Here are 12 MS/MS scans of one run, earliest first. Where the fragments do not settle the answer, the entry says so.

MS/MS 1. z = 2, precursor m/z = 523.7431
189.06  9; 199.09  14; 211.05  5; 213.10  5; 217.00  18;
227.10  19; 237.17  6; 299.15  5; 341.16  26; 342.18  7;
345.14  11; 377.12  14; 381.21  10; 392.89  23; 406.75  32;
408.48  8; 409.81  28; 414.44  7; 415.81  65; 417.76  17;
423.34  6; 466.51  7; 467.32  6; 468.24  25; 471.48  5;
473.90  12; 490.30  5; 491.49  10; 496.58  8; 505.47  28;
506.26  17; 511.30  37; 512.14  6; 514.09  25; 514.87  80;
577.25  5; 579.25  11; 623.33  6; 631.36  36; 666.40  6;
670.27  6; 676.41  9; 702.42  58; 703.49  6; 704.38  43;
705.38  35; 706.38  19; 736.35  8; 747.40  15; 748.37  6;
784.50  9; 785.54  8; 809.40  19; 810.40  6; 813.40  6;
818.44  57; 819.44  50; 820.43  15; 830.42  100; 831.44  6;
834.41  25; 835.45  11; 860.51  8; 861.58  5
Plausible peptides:
1. SEQAYSSFK [confident]
Neutral mass: 1045.472 Da
Explained peaks:
830.42 → y7
514.87 → p-18^2+
415.81 → y7^2+
702.42 → y6
631.36 → y5
468.24 → y4
217.00 → b2
199.09 → b2-18
345.14 → b3
579.25 → b5
381.21 → y3
189.06 → a2
736.35 → b7-17
813.40 → y7-17
831.44 → y7 isotope
703.49 → y6 isotope
666.40 → b6

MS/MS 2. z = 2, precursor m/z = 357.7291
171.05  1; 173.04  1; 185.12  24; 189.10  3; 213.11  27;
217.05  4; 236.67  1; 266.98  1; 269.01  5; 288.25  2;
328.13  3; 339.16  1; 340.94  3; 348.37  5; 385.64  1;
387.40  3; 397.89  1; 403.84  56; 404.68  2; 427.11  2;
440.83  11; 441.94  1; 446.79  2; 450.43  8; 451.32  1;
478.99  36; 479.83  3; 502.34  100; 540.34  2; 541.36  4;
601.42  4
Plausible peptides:
1. LVGQVAK [leaning]
Neutral mass: 713.444 Da
Explained peaks:
502.34 → y5
213.11 → b2
185.12 → a2
601.42 → y6
540.34 → a6

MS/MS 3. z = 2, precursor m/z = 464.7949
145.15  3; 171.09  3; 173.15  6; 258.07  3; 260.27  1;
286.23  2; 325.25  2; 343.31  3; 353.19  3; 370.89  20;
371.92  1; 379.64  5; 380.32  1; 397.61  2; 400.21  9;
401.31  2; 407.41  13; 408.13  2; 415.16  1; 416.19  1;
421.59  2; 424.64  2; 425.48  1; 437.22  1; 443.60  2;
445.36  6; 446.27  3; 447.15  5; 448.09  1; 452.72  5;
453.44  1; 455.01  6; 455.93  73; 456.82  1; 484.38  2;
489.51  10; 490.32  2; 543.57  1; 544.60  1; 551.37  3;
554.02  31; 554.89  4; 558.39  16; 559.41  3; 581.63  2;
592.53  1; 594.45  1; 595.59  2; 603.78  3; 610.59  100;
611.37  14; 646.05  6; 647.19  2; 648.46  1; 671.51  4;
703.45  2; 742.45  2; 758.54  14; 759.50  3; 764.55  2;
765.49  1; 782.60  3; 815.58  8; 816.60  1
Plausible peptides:
1. LGSLINAIK [confident]
Neutral mass: 927.575 Da
Explained peaks:
455.93 → p-18^2+
370.89 → y7-18^2+
558.39 → y5
758.54 → y7
815.58 → y8
445.36 → y4
671.51 → y6
759.50 → y7 isotope
559.41 → y5 isotope
353.19 → b4-18
343.31 → a4
782.60 → b8
171.09 → b2
446.27 → y4 isotope
258.07 → b3
816.60 → y8 isotope

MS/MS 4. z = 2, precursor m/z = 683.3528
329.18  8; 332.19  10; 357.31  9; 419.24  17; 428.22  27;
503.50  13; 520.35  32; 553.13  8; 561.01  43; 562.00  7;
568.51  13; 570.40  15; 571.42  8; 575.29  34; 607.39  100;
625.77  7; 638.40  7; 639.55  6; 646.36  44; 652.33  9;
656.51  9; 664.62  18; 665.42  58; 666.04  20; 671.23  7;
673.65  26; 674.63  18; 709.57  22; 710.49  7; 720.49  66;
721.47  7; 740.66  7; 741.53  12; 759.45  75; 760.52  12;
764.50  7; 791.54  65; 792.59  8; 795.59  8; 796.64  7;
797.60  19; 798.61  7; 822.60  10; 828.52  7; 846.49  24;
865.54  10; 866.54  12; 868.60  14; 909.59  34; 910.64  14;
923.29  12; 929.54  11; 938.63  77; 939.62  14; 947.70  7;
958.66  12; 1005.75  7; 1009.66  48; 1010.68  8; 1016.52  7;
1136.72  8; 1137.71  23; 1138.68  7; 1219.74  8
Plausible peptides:
1. AGDIAFAISTSGGAK [confident]
Neutral mass: 1364.691 Da
Explained peaks:
607.39 → y7
938.63 → y10
759.45 → b8
720.49 → y8
791.54 → y9
1009.66 → y11
646.36 → b7
575.29 → b6
520.35 → y6
428.22 → b5
846.49 → b9
419.24 → y5
939.62 → y10 isotope
741.53 → b8-18
760.52 → b8 isotope
929.54 → b10-18
332.19 → y4
357.31 → b4
1010.68 → y11 isotope
792.59 → y9 isotope
329.18 → a4
828.52 → b9-18
1016.52 → b11-18
721.47 → y8 isotope
947.70 → b10

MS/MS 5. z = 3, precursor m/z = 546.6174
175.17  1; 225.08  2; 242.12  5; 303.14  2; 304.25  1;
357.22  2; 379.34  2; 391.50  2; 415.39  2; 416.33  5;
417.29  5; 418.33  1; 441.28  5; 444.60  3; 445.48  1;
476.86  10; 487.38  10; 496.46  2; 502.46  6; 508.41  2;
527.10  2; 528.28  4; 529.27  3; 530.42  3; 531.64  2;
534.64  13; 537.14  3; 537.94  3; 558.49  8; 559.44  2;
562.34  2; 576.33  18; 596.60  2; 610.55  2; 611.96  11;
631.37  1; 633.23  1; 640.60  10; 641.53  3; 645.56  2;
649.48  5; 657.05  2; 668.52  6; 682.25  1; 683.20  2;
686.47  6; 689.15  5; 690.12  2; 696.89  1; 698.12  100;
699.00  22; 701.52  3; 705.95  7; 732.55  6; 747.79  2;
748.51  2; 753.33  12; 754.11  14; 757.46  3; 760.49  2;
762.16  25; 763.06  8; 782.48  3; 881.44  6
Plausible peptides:
1. DRYEFAVAQAALQR [confident]
Neutral mass: 1636.830 Da
Explained peaks:
762.16 → y13^2+
576.33 → b10^2+
611.96 → b11^2+
476.86 → b8^2+
487.38 → y4
558.49 → y5
732.55 → b13^2+
686.47 → y6
881.44 → b7
417.29 → b3-18
441.28 → b7^2+
416.33 → y3
782.48 → b6
757.46 → y7
559.44 → y5 isotope
418.33 → b3-18 isotope

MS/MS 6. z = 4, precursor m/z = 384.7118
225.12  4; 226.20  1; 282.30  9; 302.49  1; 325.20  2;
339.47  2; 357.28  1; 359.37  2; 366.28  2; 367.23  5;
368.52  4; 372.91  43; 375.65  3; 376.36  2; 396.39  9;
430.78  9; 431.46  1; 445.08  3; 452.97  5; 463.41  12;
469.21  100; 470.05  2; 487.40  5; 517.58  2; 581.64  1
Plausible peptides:
1. MDKQEIIDFIKR [confident]
Neutral mass: 1534.818 Da
Explained peaks:
469.21 → y11^3+
372.91 → b6^2+
463.41 → y11-17^3+ or y11-18^3+
396.39 → y6^2+
282.30 → y4^2+
430.78 → y10^3+
452.97 → y7^2+
487.40 → b8^2+
517.58 → y8^2+

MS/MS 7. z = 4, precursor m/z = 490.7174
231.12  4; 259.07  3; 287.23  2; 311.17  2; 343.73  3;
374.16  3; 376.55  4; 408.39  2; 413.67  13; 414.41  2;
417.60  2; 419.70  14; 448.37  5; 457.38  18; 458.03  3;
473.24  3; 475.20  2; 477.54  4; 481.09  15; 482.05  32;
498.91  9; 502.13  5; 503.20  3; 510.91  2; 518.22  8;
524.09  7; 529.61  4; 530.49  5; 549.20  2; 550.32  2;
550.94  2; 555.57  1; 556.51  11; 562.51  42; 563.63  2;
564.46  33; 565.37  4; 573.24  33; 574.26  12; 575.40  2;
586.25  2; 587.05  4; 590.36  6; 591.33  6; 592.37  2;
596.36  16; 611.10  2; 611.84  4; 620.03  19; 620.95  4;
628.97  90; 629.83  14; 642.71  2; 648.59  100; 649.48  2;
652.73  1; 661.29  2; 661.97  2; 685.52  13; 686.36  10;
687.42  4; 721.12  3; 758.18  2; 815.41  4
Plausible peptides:
1. QFDEAIEMTHHMWER [confident]
Neutral mass: 1958.840 Da
Explained peaks:
628.97 → y9^2+
562.51 → y13^3+
564.46 → y8^2+
573.24 → b5-18
620.03 → y9-18^2+
457.38 → y10^3+
596.36 → b14^3+
481.09 → y11^3+
419.70 → y9^3+
685.52 → y10^2+
574.26 → b5-18 isotope
498.91 → y7^2+
591.33 → b5
259.07 → b2-17
374.16 → b3-17
592.37 → b5 isotope

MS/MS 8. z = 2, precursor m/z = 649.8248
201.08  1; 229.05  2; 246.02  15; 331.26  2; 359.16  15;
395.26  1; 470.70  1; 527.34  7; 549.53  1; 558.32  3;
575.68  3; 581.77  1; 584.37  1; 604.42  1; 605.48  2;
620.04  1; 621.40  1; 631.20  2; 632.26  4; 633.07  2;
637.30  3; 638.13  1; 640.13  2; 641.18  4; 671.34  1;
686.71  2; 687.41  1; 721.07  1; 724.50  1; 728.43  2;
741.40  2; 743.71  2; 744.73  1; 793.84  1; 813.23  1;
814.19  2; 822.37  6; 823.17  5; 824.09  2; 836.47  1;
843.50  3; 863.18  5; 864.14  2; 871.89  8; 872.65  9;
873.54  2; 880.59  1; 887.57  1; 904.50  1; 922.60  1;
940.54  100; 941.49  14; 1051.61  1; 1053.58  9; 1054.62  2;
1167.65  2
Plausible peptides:
1. MNIPDGLYFTK [confident]
Neutral mass: 1297.635 Da
Explained peaks:
940.54 → y8
246.02 → b2
359.16 → b3
941.49 → y8 isotope
1053.58 → y9
527.34 → y9^2+
843.50 → y7
558.32 → y4
229.05 → b2-17
728.43 → y6
1054.62 → y9 isotope

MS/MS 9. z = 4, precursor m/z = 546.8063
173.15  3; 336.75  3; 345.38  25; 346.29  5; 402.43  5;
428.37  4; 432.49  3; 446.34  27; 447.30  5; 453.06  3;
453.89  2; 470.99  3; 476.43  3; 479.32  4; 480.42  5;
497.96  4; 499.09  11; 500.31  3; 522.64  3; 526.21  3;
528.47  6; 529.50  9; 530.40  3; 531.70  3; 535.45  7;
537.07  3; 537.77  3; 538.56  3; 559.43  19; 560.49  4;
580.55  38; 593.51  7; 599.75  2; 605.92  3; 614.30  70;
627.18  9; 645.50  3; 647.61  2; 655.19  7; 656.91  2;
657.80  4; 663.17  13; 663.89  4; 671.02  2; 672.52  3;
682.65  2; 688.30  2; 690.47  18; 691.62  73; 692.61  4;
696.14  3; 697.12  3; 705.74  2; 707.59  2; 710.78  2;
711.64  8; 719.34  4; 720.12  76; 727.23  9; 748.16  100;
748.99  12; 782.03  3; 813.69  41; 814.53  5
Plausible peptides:
1. NLKGDEATKDIPVIMITGIR [confident]
Neutral mass: 2183.196 Da
Explained peaks:
748.16 → b14^2+
720.12 → y13-18^2+
691.62 → b13^2+
614.30 → y11^2+ or b17^3+
813.69 → b15^2+
580.55 → b16^3+
446.34 → y4
345.38 → y3
559.43 → y5
690.47 → y6
499.09 → b14^3+
447.30 → y4 isotope
560.49 → y5 isotope

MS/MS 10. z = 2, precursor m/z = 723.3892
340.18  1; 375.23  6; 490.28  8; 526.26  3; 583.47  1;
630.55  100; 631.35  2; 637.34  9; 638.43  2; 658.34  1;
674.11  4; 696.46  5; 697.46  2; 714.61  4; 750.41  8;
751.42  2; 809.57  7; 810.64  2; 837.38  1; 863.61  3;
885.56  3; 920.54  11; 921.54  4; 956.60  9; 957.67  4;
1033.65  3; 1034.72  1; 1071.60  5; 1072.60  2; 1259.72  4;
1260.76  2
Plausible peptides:
1. VSPELGLIFDPMK [confident]
Neutral mass: 1444.764 Da
Explained peaks:
630.55 → y11^2+
920.54 → y8
956.60 → b9
637.34 → y5
750.41 → y6
490.28 → y4
809.57 → b8
375.23 → y3
696.46 → b7
1071.60 → b10
1259.72 → y11
957.67 → b9 isotope
921.54 → y8 isotope
674.11 → y12^2+
714.61 → p-18^2+
526.26 → b5
863.61 → y7
1033.65 → y9
810.64 → b8 isotope
751.42 → y6 isotope
1260.76 → y11 isotope
1072.60 → b10 isotope
638.43 → y5 isotope
697.46 → b7 isotope
1034.72 → y9 isotope

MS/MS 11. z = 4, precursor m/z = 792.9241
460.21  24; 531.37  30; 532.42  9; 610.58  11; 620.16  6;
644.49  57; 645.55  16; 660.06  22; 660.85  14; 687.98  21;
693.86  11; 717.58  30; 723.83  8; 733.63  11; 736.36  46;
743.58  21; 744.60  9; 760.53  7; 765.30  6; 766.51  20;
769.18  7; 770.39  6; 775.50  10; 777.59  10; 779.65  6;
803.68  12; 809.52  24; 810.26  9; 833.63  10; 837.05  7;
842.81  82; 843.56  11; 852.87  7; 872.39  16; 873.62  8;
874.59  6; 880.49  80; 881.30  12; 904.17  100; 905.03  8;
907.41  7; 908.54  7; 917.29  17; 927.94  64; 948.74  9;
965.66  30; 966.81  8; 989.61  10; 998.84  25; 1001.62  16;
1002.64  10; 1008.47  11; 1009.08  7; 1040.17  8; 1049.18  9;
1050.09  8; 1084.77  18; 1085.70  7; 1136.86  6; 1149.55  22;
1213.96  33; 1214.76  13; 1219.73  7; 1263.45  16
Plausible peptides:
1. VPTPDVSLVDLTVEAEKTTTAEEVIAALEK [confident]
Neutral mass: 3167.667 Da
Explained peaks:
644.49 → y6
1213.96 → b23^2+
531.37 → y5
998.84 → b19^2+
809.52 → b8
460.21 → y4
743.58 → y7
1084.77 → b21^2+
917.29 → y17^2+
1263.45 → b24^2+
1001.62 → y9
645.55 → y6 isotope
989.61 → b19-18^2+
1002.64 → y9 isotope
833.63 → b16^2+
744.60 → y7 isotope
532.42 → y5 isotope
1049.18 → b20^2+
1040.17 → b20-18^2+
769.18 → b15^2+
1219.73 → b12-18

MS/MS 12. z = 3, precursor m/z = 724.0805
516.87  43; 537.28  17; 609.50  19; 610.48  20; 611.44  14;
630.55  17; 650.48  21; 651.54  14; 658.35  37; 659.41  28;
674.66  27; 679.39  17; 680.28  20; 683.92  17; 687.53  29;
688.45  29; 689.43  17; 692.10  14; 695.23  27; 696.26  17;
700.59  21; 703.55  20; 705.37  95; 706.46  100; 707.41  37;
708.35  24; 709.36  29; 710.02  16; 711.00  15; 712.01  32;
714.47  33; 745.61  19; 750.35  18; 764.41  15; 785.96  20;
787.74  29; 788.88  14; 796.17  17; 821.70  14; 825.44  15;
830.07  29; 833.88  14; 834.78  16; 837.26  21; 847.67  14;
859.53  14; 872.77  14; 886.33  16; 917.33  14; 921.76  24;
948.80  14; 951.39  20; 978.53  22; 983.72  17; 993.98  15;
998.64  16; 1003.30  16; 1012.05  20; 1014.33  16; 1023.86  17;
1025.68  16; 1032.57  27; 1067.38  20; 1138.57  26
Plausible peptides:
1. LPIGIFDVIGLPLLDQQYR [fairly confident]
Neutral mass: 2169.220 Da
Explained peaks:
516.87 → y8^2+
658.35 → y11^2+
709.36 → y5
1032.57 → y8
1138.57 → b11
998.64 → b18^2+
1025.68 → b10

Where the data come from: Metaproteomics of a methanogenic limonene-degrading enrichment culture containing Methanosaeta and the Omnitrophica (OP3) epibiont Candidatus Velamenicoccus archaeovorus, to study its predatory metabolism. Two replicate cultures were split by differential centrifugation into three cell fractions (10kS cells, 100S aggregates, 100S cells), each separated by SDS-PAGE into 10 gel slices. Recorded for this sample: run type: fraction series; organism: Methanosaeta and Candidatus Velamenicoccus archaeovorus (enrichment culture); material: cells; medium: methanogenic medium with limonene as carbon source; fraction: gel slice 10. The protein sample was treated with trypsin for digestion. Instrument and fragmentation method: LTQ Orbitrap Velos, CID. Fragments were measured at unit resolution, so match them within 0.5 m/z.